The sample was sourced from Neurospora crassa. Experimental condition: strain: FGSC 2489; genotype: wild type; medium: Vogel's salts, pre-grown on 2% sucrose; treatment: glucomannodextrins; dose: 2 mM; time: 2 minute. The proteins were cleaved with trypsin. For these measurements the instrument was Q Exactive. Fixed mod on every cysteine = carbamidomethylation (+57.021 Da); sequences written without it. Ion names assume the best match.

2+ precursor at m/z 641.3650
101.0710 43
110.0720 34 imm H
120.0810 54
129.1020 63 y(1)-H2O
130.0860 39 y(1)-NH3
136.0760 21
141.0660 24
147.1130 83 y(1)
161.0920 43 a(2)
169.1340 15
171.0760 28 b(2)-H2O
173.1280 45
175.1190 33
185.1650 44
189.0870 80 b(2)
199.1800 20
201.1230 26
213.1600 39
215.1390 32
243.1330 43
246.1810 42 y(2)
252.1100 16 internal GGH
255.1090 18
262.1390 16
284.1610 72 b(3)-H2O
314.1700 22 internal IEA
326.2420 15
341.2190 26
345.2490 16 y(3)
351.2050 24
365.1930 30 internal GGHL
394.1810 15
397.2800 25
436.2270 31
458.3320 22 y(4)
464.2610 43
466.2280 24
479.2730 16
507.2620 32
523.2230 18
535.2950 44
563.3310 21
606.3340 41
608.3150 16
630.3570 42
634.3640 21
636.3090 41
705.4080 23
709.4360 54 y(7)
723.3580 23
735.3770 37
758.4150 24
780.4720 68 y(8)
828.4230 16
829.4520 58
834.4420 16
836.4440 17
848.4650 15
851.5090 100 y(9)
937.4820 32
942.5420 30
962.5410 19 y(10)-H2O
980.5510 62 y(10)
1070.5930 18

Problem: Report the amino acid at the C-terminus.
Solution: Lysine, K.

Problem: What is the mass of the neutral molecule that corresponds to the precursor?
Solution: Result 1280.715 Da; calc: (m/z − 1.00728) × 2.

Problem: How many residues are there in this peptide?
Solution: Residue count: 13.

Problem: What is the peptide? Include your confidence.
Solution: TSIEAAGGHLVVK
Est. probability: 0.99
Other candidates: none

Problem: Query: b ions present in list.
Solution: b2.

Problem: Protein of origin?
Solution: Eukaryotic translation initiation factor 2 subunit alpha (NCU08277, Q7S8J0), residues 253 to 265.